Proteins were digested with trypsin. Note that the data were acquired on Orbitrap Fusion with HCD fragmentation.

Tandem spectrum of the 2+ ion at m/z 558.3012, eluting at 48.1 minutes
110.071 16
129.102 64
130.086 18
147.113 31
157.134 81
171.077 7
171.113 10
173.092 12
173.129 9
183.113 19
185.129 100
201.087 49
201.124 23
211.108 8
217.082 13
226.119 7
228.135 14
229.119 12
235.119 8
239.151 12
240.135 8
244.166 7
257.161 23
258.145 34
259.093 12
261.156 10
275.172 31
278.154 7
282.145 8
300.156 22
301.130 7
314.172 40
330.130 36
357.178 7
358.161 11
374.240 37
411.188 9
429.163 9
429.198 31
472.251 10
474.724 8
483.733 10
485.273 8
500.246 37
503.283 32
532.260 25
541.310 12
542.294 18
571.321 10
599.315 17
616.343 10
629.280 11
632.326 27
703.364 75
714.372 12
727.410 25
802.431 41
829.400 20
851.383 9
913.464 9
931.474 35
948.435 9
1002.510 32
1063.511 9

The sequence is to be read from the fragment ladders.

In neutral form, the 2+ precursor at m/z 558.3012 has a mass of 1114.588 Da.

For the y series, read from the C-terminus and start from water plus a proton (19.018):
y1 147.113: +128.095 = K
y2 275.172: +128.059 = Q
y3 374.240: +99.068 = V
y4 503.283: +129.043 = E
y5 632.326: +129.043 = E
y6 703.364: +71.038 = A
y7 802.431: +99.067 = V
y8 931.474: +129.043 = E
y9 1002.510: +71.036 = A
MH+ - last y ion: 113.09 = L/I

The b ions, taken from the N-terminus, build up from a proton (1.007):
b2 185.129: +184.122 = possibly A + L/I (order not shown)
b3 314.172: +129.043 = E

The peptide that matches is IAEVAEEVQK, with a calculated mass of 1114.587 Da. The steps do not tell L from I, so the letters chosen there are not shown by the ladders.

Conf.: confident
Peak annotations: y1-H2O+ 129.102 | y1-NH3+ 130.086 | y1+ 147.113 | a2+ 157.134 | int(VA) 171.113 | int(AE-CO) 173.092 | b2+ 185.129 | int(AE) 201.087 | int(EV-CO) 201.124 | int(EV-H2O) 211.108 | int(VQ) 228.135 | int(EV) 229.119 | y2-H2O+ 257.161 | y2-NH3+ 258.145 | int(EE) 259.093 | y2+ 275.172 | int(AEV-H2O) 282.145 | int(AEV) 300.156 | b3+ 314.172 | int(AEE) 330.130 | int(EVQ) 357.178 | int(EEV) 358.161 | y3+ 374.240 | int(EVAE) 429.198 | y4-H2O+ 485.273 | y4+ 503.283 | y5+ 632.326 | y6+ 703.364 | y7+ 802.431 | y8-H2O+ 913.464 | y8+ 931.474 | y9+ 1002.510
Likely interfering peptide: VRDEVKPTDDELMK (3+), giving y2+ 278.154 | b4+ 500.246 | b5+ 599.315 | b6+ 727.410 | y7+ 851.383 | y8+ 948.435